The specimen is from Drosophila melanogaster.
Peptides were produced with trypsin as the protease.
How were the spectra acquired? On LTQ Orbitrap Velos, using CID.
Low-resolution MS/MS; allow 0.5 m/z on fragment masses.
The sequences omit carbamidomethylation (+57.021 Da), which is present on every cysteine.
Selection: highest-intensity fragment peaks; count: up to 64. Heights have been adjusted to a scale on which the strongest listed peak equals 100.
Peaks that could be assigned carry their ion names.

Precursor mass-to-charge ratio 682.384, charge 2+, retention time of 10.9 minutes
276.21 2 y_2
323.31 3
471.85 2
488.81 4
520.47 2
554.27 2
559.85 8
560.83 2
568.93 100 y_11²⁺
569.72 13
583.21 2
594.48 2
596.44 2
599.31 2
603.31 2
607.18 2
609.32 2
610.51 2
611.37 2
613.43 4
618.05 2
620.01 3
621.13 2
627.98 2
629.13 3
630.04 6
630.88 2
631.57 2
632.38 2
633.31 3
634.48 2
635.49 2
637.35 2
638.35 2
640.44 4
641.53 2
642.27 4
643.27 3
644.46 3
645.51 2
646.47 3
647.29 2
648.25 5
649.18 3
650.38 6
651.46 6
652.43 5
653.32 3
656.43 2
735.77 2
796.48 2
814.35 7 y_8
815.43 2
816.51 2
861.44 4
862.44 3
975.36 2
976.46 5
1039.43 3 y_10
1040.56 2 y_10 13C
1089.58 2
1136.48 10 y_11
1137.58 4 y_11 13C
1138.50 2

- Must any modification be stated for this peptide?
  None.

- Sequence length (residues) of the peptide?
  It contains 13 residues.

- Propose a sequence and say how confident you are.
  1. VKPPKPAPGTDEK 99%

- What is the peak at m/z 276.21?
  m/z 276.21, ion y_2, the last 2 residues (EK), charge 1+.